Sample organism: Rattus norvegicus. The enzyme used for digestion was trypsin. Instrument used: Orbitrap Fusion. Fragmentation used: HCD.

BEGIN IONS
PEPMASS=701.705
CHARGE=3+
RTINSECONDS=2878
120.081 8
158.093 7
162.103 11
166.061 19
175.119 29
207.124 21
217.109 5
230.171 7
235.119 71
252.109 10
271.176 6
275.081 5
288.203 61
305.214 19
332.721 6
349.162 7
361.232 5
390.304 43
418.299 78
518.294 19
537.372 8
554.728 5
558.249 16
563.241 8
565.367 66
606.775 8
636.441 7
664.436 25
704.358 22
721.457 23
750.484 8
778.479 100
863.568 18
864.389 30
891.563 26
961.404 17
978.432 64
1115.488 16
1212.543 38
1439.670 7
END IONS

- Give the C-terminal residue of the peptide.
  Arginine [R].

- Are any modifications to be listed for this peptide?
  Yes, the peptide bears a TMTpro tag on the N-terminus and carbamidomethylation on C10.

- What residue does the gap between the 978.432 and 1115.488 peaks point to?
  The gap amounts to 137.056; the matching residue is histidine (H) at residue mass 137.059.

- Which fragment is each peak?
  y1 at 175.12; y2 at 288.20; y4 at 518.29; y6 at 704.36; y7 at 864.39; y8 at 978.43; y9 at 1115.49; y9²⁺ at 558.25; y10 at 1212.54; y10²⁺ at 606.78; y13 at 1439.67; b1 at 418.30; b2 at 565.37; b3 at 664.44; b4 at 721.46; b5 at 778.48; b6 at 891.56; y1-NH3 at 158.09; y2-NH3 at 271.18; y8-NH3 at 961.40; a1 at 390.30; a2 at 537.37; a3 at 636.44; a5 at 750.48; a6 at 863.57; internal PH-CO at 207.12; internal PH at 235.12; internal HN at 252.11; internal NC(+57.02) at 275.08; internal PHN at 349.16; imm F at 120.08; intact tag at 305.21

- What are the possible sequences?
  (+304.21)-IFVGGIPHNC(+57.02)GETELR
Reliability: 99%

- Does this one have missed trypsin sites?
  None were missed.

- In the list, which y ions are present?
  y1, y2, y4, y6, y7, y8, y9, y10 and y13.